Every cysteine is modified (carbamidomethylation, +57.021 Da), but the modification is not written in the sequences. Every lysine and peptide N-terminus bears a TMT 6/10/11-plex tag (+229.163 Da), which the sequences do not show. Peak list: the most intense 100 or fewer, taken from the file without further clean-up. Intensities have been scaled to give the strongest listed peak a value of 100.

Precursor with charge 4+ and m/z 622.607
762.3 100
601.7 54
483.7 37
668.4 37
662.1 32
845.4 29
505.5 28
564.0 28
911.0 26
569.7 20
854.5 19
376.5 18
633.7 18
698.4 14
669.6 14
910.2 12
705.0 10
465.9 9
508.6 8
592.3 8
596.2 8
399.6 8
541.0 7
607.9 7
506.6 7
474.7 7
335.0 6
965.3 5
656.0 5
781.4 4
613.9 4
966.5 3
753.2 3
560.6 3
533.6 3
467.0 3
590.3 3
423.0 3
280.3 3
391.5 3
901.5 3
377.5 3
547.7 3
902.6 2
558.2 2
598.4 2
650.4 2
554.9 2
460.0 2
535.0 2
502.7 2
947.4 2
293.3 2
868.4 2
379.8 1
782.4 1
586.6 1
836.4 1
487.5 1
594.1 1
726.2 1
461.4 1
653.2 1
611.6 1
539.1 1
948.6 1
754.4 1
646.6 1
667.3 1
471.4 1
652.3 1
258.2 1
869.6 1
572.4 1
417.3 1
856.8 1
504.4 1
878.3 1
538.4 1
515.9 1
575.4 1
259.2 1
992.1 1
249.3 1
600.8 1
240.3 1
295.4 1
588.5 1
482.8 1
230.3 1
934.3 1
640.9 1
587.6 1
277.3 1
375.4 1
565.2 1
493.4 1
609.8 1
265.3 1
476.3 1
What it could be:
1. KPLPGNAEEQPSLYEK, probability 99%
Elemental formula: C104[13C]12H186N23[15N]3O33
Intensity explained: 47%
Bonds covered: 9 of 15
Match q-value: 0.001
From protein: Novel acetylcholine receptor chaperone (TMEM35A, Q53FP2)
Residues: 143-158
Species: Homo sapiens
Neutral mass: 2486.399 Da
Residues whose order the peaks leave open: K1-L3, P4-N6, A7-E8, P11-S12
Identified fragments: 376.5 = y1 | 505.5 = y2 | 668.4 = y3 | 335.0 = y3^2+ | 781.4 = y4 | 391.5 = y4^2+ | 483.7 = y6^2+ | 547.7 = y7^2+ | 399.6 = b3^2+ | 533.6 = b6^2+ | 633.7 = b8^2+ | 762.3 = b10^2+ | 854.5 = b12^2+ | 911.0 = b13^2+ | 753.2 = b10-H2O^2+ | 377.5 = y1 isotope | 506.6 = y2 isotope | 782.4 = y4 isotope

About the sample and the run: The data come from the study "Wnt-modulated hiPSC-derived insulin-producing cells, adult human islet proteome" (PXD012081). Organism of origin: Homo sapiens. Sample conditions: run type: fraction series; material: hiPSC-derived pancreatic endocrine cells and adult pancreatic islets (mixed in TMT pool); extract: basic pH reversed-phase peptide fraction. Peptides were produced with trypsin as the protease. Mass spectrometer Orbitrap Fusion, fragmentation CID. MS2 resolution: low (0.5 m/z tolerance).